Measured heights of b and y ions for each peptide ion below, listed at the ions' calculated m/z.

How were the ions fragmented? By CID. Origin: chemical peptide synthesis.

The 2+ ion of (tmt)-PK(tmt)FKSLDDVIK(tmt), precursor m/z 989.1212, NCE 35
376.276 : 820 y1
489.360 : 10 y2
509.803 : 30 y7++
573.850 : 110 y8++
588.428 : 70 y3
695.411 : 20 b8++
744.945 : 20 b9++
801.487 : 260 b10++
818.482 : 10 y5
831.549 : 320 b3
959.644 : 30 b4
1018.598 : 50 y7
1146.693 : 440 y8
1389.814 : 40 b8
1601.967 : 1000 b10

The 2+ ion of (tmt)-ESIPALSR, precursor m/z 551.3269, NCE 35
175.119 : 260 y1
262.151 : 60 y2
272.166 : 10 y5++
328.708 : 80 y6++
359.213 : 590 b1
375.235 : 40 y3
446.272 : 700 y4
543.325 : 980 y5
559.329 : 950 b3
656.382 : 250 b4
727.419 : 1000 b5
743.441 : 800 y7
840.503 : 760 b6
927.535 : 490 b7

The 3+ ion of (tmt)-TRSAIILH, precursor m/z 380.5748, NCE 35
156.077 : 310 y1
244.163 : 30 b2++
269.161 : 30 y2
287.679 : 10 b3++
323.198 : 30 b4++
436.282 : 560 b6++
492.824 : 1000 b7++
495.329 : 20 y4
758.472 : 20 b5
871.556 : 70 b6

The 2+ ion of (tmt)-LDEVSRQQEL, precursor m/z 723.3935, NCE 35
343.254 : 110 b1
430.235 : 20 y7++
458.281 : 580 b2
465.266 : 110 b6++
517.262 : 20 y4
529.296 : 110 b7++
552.270 : 20 y9++
587.324 : 250 b3
593.325 : 290 b8++
657.846 : 1000 b9++
673.363 : 240 y5
686.392 : 250 b4
760.395 : 110 y6
773.424 : 120 b5
859.463 : 210 y7
929.525 : 90 b6
988.506 : 500 y8
1057.584 : 10 b7
1103.533 : 210 y9
1185.642 : 10 b8

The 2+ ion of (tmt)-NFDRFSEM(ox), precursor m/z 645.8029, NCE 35
343.152 : 10 y5++
344.213 : 50 b1
382.128 : 90 y3
455.243 : 50 b5++
491.282 : 40 b2
498.759 : 100 b6++
529.196 : 20 y4
563.280 : 1000 b7++
606.308 : 730 b3
685.297 : 420 y5
762.410 : 40 b4
800.324 : 30 y6
909.478 : 10 b5
947.393 : 70 y7
996.510 : 20 b6
1125.553 : 40 b7

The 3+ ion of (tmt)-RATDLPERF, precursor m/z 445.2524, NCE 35
193.639 : 25 b1++
274.645 : 50 y4++
279.682 : 25 b3++
322.187 : 100 y2
331.187 : 25 y5++
337.195 : 1000 b4++
388.701 : 25 y6++
393.737 : 150 b5++
439.224 : 175 y7++
506.785 : 225 b7++
548.283 : 200 y4
584.835 : 25 b8++
661.367 : 325 y5

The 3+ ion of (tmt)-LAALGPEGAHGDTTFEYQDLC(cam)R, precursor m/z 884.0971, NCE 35
335.150 : 33 y2
343.254 : 279 b1
414.291 : 180 b2
427.695 : 66 y6++
448.234 : 344 y3
485.328 : 279 b3
492.216 : 49 y7++
563.261 : 148 y4
565.750 : 49 y8++
573.827 : 229 b10++
598.413 : 443 b4
602.338 : 262 b11++
616.274 : 49 y9++
655.434 : 541 b5
659.851 : 705 b12++
666.798 : 49 y10++
691.319 : 197 y5
710.375 : 1000 b13++
724.312 : 66 y11++
752.487 : 394 b6
760.899 : 213 b14++
821.352 : 902 y13++
834.433 : 344 b15++
854.383 : 836 y6
856.870 : 475 y14++
898.954 : 328 b16++
938.551 : 262 b8
949.902 : 115 y16++
980.486 : 164 b17++
983.425 : 377 y7
998.429 : 82 y17++
1009.588 : 705 b9
1026.939 : 131 y18++
1044.515 : 148 b18++
1083.481 : 148 y19++
1102.029 : 606 b19++
1119.000 : 115 y20++
1130.494 : 361 y8
1146.647 : 180 b10
1154.519 : 229 y21++
1158.571 : 115 b20++
1203.668 : 33 b11
1231.541 : 279 y9
1238.586 : 328 b21++
1318.695 : 16 b12
1332.589 : 246 y10
1419.743 : 49 b13
1447.616 : 148 y11
1504.637 : 590 y12
1641.696 : 98 y13

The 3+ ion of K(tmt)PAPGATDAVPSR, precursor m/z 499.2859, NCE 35
175.119 : 50 y1
228.163 : 20 b2++
262.151 : 20 y2
263.681 : 10 b3++
312.208 : 80 b4++
340.718 : 70 b5++
359.204 : 510 y3
373.196 : 50 y7++
376.237 : 410 b6++
408.714 : 20 y8++
426.761 : 350 b7++
437.225 : 20 y9++
455.318 : 480 b2
458.272 : 200 y4
484.274 : 460 b8++
485.751 : 1000 y10++
519.793 : 360 b9++
521.270 : 400 y11++
526.355 : 720 b3
529.309 : 200 y5
569.796 : 500 y12++
617.853 : 20 b11++
623.408 : 10 b4
644.336 : 230 y6
661.369 : 30 b12++
680.429 : 30 b5
745.384 : 180 y7
751.466 : 40 b6
816.421 : 30 y8
873.442 : 40 y9
970.495 : 10 y10
1041.532 : 10 y11

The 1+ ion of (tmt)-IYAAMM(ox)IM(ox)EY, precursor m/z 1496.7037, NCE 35
506.318 : 150 b2
577.355 : 320 b3
648.392 : 480 b4
718.279 : 20 y5
779.432 : 640 b5
849.319 : 10 y6
920.356 : 20 y7
926.468 : 680 b6
991.393 : 30 y8
1039.552 : 1000 b7
1154.457 : 130 y9
1186.587 : 330 b8
1315.630 : 940 b9

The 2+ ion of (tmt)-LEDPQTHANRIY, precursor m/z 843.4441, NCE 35
343.254 : 30 b1
472.297 : 70 b2
587.324 : 870 b3
636.346 : 20 y5
696.365 : 130 b10++
752.907 : 170 b11++
773.405 : 30 y6
812.435 : 70 b5
874.453 : 20 y7
913.483 : 10 b6
1050.542 : 20 b7
1099.564 : 1000 y9
1214.591 : 40 y10
1343.634 : 30 y11

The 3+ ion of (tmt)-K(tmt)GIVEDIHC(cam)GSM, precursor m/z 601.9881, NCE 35
294.112 : 30 y3
322.728 : 50 b2++
379.270 : 20 b3++
428.805 : 20 b4++
454.142 : 60 y4
493.326 : 100 b5++
524.215 : 80 y9++
550.839 : 1000 b6++
580.757 : 620 y10++
587.428 : 40 b1
591.201 : 30 y5
607.381 : 170 b7++
644.450 : 20 b2
675.911 : 280 b8++
704.285 : 130 y6
755.926 : 20 b9++
819.312 : 40 y7
1213.756 : 20 b7

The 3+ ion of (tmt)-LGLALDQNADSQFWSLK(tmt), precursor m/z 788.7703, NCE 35
343.254 : 127 b1
376.276 : 1000 y1
381.739 : 18 y4++
400.276 : 36 b2
455.273 : 55 y5++
489.360 : 491 y2
513.360 : 146 b3
519.303 : 36 y6++
562.819 : 73 y7++
576.392 : 746 y3
584.397 : 127 b4
655.851 : 73 y9++
697.481 : 218 b5
712.872 : 55 y10++
762.471 : 619 y4
776.901 : 255 y11++
812.508 : 91 b6
834.415 : 73 y12++
890.957 : 55 y13++
909.540 : 164 y5
926.476 : 18 y14++
940.567 : 109 b7
1037.598 : 73 y6
1054.609 : 91 b8
1124.630 : 18 y7
1125.646 : 109 b9
1239.657 : 55 y8
1240.673 : 146 b10
1327.706 : 36 b11
1455.764 : 127 b12
1602.833 : 55 b13